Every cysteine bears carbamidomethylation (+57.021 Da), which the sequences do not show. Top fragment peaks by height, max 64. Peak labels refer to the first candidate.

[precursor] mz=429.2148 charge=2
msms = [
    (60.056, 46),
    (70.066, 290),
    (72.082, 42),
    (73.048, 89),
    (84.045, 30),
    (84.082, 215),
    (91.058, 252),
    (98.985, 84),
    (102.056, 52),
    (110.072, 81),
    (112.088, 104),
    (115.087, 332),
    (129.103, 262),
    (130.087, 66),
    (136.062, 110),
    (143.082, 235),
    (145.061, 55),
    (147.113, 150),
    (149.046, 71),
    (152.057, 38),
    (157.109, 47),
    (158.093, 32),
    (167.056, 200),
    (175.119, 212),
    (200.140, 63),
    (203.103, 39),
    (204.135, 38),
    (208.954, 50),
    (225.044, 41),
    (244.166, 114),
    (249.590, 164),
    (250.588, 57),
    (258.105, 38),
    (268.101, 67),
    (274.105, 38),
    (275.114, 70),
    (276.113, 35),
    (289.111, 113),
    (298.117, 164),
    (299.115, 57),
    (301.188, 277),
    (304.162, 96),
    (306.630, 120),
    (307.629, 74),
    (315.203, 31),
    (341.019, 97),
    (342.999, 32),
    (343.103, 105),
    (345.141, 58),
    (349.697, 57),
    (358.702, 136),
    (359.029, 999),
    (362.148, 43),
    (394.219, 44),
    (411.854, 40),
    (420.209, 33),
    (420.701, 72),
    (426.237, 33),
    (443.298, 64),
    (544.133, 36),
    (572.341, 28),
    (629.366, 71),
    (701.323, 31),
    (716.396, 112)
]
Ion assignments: 70.066 (immonium P) | 84.045 (immonium E-H2O) | 102.056 (immonium E) | 112.088 (immonium R-NH3) | 157.109 (y1-H2O) | 158.093 (y1-NH3) | 175.119 (y1) | 304.162 (y2) | 420.209 (precursor-H2O^2) | 420.701 (precursor-NH3^2) | 701.323 (y6)
Candidates:
1. RPGNEER (confidence 0.90)
PTMs: none
Chemical formula: C33H56N14O13
Matched intensity: 14%
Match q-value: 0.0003
Protein: GTPase-activating protein and VPS9 domain-containing protein 1 (GAPVD1, Q14C86)
Species: Homo sapiens
Residues the ladder does not order: P2-E5
Probably co-isolated: AASGEAKPK (2+), giving 143.082 (b2) | 147.113 (y1) | 244.166 (y2) | 443.298 (y4) | 572.341 (y5) | 629.366 (y6) | 716.396 (y7)

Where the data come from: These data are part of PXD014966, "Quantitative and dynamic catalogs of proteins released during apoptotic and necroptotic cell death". The biological source of the sample is Homo sapiens. Sample details: treatment: vehicle (DMSO); time: 7 h; method: label-free. Proteins were cut into peptides with trypsin. How were the ions fragmented? By HCD.